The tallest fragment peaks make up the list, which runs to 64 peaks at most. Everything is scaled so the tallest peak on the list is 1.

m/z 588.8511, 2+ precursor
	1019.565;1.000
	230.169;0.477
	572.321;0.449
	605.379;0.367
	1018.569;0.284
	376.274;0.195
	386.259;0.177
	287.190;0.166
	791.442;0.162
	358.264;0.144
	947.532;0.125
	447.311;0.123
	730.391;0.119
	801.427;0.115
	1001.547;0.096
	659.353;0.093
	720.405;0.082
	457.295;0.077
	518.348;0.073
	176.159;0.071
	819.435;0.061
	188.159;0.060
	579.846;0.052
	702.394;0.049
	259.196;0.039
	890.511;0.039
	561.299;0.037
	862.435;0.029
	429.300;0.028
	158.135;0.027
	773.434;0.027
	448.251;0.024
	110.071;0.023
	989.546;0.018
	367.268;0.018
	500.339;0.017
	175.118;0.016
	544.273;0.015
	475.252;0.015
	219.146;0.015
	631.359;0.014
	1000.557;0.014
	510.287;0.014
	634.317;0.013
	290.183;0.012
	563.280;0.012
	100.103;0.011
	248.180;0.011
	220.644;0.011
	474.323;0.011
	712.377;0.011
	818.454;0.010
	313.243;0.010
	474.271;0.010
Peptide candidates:
1. [TMT6plex]-GVADSAAK[TMT6plex] - 0.99
PTMs: a TMT 6/10/11-plex tag on the N-terminus and a TMT 6/10/11-plex tag on K8 | Formula: C45[13C]8H91N11[15N]2O16 | Intensity explained: 60% | Cleavages seen: 7 of 7 | Precursor neutral mass: 1175.688 Da | Order taken from the database: none
Peak labels: 376.27: y1 +K[TMT6plex]; 447.31: y2 +A; 518.35: y3 +A; 605.38: y4 +S; 720.41: y5 +D; 791.44: y6 +A; 890.51: y7 +V; 287.19: b1 +[TMT6plex]-G; 386.26: b2 +V; 457.30: b3 +A; 572.32: b4 +D; 659.35: b5 +S; 730.39: b6 +A; 801.43: b7 +A; 500.34: y3-H2O; 702.39: y5-H2O; 773.43: y6-H2O; 712.38: b6-H2O; 259.20: a1; 358.26: a2; 429.30: a3; 631.36: a5; 579.85: precursor-H2O²⁺; 230.17: tag ion

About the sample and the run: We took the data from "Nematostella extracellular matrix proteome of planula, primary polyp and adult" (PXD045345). The biological source of the sample is Nematostella vectensis. Recorded for this sample: material: decellularized mesoglea (extracellular matrix). Protease used: trypsin. MS instrument: Q Exactive.